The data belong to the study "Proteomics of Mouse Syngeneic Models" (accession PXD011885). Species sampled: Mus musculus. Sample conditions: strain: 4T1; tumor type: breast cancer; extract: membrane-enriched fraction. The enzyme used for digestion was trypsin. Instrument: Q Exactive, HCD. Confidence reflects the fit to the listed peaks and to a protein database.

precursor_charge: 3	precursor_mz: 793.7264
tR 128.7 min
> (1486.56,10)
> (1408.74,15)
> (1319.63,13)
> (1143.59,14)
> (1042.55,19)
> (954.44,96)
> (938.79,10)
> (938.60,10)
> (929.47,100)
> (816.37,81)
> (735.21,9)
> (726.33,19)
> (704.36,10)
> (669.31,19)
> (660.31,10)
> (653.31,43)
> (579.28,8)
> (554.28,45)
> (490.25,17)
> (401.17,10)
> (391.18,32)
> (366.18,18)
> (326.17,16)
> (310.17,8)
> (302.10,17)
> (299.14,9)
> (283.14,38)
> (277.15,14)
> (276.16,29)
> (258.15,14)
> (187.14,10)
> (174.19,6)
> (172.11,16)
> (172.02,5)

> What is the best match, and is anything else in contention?
1) VN[Deamidated]GEPLDLDPGQTLIYYVDEK (highly likely)

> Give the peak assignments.
929.47	y7
954.44	b9
816.37	y6
554.28	int PLDLD
653.31	y5
283.14	int PGQ
391.18	y3
276.16	y2
726.33	b7
1042.55	y8
302.10	int N[Deamidated]GE
490.25	y4
326.17	int PLD
1143.59	y9
277.15	int IY
258.15	y2-H2O
1319.63	b13-H2O
401.17	b4
704.36	y12-H2O++